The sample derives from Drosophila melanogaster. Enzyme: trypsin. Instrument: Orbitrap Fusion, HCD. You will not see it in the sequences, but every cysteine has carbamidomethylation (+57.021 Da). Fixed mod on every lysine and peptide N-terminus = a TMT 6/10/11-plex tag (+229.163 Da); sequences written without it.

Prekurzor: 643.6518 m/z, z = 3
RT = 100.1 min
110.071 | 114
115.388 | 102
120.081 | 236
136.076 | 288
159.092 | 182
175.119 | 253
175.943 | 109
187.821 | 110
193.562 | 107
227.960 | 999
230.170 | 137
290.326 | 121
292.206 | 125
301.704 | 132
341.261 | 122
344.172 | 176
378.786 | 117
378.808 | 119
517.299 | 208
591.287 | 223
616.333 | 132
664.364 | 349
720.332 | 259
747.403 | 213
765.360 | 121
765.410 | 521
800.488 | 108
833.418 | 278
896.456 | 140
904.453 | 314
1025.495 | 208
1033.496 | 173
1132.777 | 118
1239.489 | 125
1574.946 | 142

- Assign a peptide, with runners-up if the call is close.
  1. TWFTMEALEETWR (prob. 99%)

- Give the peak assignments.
  765.410 b4+
664.364 b3+
904.453 y7+
833.418 y6+
720.332 y5+
175.119 y1+
120.081 F immonium
591.287 y4+
747.403 b4-H2O+
517.299 b2+
1025.495 b6+
159.092 W immonium
344.172 y2-NH3+
1033.496 y8+
896.456 b5+
230.170 cleaved tag